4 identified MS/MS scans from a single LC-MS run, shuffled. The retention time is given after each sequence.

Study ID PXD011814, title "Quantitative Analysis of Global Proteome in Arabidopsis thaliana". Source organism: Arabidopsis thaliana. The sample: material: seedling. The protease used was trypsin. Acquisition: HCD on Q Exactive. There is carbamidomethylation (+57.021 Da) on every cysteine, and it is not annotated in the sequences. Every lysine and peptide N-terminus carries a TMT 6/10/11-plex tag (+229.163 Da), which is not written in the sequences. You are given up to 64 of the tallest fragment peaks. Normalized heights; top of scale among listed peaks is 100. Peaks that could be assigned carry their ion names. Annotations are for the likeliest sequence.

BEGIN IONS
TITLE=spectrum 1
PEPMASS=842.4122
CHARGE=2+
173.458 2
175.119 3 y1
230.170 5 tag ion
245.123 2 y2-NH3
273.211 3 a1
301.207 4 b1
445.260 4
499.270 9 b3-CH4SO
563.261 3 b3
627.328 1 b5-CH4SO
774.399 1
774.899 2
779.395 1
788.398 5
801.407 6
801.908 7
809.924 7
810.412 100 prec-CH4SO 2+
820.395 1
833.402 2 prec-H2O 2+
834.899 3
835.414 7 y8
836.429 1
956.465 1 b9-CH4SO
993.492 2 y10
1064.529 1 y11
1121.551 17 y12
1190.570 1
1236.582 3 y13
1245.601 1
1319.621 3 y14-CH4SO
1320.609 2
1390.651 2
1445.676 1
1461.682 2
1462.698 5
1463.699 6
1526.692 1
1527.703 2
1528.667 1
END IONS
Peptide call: AM[Oxidation]DGAGTGNTSTISR (prob. 99%)
RT: 12.2 min

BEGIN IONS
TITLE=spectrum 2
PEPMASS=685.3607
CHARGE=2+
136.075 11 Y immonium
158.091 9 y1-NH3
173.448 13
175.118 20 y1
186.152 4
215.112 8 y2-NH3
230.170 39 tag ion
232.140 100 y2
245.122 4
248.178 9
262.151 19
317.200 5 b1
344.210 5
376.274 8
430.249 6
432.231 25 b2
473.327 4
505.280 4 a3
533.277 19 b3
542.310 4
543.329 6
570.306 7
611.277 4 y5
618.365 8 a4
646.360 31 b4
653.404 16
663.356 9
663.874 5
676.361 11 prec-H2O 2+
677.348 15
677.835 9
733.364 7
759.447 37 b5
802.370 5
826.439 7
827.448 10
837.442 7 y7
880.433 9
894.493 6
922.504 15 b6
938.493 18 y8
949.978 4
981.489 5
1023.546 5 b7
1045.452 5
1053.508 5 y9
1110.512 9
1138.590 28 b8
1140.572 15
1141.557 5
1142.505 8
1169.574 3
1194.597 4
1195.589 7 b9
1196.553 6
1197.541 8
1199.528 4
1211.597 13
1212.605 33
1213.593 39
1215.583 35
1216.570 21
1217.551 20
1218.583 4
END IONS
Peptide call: SDTILYTN[Deamidated]GR (prob. 99%)
RT: 20.8 min

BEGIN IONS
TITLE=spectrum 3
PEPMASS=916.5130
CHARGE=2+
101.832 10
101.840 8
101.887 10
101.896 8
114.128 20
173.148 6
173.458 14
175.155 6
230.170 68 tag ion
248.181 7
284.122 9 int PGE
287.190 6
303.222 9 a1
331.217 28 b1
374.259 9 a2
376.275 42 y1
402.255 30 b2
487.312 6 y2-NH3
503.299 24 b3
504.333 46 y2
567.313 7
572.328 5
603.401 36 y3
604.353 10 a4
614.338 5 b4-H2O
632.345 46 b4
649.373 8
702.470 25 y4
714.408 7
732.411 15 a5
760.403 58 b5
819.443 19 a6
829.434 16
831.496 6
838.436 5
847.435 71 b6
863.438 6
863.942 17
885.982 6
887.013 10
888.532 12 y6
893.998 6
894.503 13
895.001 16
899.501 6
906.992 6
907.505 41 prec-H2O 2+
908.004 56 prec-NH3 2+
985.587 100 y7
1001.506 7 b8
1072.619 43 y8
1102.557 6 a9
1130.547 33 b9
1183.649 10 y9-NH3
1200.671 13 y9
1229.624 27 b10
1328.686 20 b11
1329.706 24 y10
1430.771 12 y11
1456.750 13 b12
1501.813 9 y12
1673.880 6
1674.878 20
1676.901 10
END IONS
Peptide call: TATEQSPGEVVQK (prob. 99%)
RT: 17.7 min

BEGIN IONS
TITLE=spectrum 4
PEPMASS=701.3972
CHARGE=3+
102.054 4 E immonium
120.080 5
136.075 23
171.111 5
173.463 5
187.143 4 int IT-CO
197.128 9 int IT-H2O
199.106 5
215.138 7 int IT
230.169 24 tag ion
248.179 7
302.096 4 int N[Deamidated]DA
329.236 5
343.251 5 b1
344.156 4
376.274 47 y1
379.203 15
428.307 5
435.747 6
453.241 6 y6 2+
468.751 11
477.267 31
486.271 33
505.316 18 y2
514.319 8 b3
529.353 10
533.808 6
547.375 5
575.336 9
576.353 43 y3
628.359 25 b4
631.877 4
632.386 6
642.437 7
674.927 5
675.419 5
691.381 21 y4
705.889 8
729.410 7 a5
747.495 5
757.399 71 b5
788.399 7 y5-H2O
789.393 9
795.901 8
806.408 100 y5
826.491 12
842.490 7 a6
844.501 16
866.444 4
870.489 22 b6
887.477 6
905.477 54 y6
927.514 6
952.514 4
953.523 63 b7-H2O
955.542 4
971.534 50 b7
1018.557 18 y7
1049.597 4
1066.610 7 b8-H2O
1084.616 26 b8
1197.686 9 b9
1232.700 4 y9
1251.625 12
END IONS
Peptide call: IGNNEITILVN[Deamidated]DAEK (prob. 99%)
RT: 30.2 min